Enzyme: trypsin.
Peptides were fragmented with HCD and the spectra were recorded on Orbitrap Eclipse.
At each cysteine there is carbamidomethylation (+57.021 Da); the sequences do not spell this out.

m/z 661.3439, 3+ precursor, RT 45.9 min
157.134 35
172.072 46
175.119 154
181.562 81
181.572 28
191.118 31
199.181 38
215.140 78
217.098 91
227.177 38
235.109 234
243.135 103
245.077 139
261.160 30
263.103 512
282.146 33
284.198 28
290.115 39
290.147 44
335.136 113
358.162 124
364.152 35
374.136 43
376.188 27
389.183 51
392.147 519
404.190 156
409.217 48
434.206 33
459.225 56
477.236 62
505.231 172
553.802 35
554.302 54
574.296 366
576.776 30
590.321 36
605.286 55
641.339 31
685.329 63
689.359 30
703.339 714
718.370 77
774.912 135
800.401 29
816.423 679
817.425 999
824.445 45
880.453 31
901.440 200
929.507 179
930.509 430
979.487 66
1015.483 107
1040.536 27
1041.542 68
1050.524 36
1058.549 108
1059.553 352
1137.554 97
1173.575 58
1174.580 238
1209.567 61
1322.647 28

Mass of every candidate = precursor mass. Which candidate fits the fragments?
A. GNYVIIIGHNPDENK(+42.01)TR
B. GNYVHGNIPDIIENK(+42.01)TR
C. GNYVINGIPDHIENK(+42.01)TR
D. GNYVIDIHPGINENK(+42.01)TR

A, GNYVIIIGHNPDENK(+42.01)TR. b and y ions matched in the spectrum: 14 for A, 7 for B, 8 for C and 9 for D.

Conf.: confident
Annotation:
- 175.119: y1
- 689.359: y5
- 901.440: y7
- 1015.483: y8
- 576.776: y9^2+
- 1209.567: y10
- 605.286: y10^2+
- 1322.647: y11
- 718.370: y12^2+
- 774.912: y13^2+
- 824.445: y14^2+
- 172.072: b2
- 335.136: b3
- 434.206: b4
- 703.339: b13-NH3^2+
- 284.198: int. IIG